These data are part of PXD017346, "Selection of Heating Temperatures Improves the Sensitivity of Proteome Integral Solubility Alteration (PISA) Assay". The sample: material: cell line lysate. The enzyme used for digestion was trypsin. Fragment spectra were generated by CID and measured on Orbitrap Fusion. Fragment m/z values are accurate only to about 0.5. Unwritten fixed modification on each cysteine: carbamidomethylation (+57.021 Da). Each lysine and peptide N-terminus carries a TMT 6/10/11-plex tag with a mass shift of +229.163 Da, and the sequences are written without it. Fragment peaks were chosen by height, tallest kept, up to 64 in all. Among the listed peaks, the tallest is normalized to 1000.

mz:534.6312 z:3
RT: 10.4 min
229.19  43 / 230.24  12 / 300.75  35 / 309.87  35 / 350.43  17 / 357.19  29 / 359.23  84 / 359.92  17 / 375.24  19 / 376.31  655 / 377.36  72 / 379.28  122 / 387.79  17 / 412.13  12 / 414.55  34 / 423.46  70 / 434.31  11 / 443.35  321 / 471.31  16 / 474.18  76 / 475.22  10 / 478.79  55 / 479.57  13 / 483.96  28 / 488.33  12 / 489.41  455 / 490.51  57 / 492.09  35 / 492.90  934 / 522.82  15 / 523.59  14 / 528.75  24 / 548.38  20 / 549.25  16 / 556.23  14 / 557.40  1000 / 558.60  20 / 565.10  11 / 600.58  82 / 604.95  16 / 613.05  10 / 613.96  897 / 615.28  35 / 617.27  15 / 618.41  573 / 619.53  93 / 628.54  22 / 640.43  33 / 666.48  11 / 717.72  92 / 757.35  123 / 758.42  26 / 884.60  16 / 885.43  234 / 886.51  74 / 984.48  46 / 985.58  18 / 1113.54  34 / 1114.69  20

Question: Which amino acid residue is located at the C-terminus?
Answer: K (lysine).

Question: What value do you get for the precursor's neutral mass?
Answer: A neutral mass of 1600.872 Da follows from (m/z − 1.00728) × 3.

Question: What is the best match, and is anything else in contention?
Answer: DEPGEQVELK
Match confidence: 0.99
Runners-up: -

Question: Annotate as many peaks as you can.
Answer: 557.40: b8²⁺, 492.90: b7²⁺, 613.96: b9²⁺, 376.31: y1, 618.41: y3, 489.41: y2, 443.35: b6²⁺, 885.43: b6, 757.35: b5, 379.28: b5²⁺, 619.53: y3 13C, 359.23: y1-NH3 or y4²⁺, 474.18: b2, 886.51: b6 13C, 377.36: y1 13C, 423.46: y5²⁺, 490.51: y2 13C, 478.79: y6-H2O²⁺, 984.48: b7, 309.87: y3²⁺, 1113.54: b8, 483.96: b7-H2O²⁺, 758.42: b5 13C, 528.75: prec-H2O³⁺, 1114.69: b8 13C, 985.58: b7 13C, 475.22: b2 13C

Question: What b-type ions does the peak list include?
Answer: b2, b5, b6, b7, b8 and b9.

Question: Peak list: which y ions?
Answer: y1, y2, y3 and y5.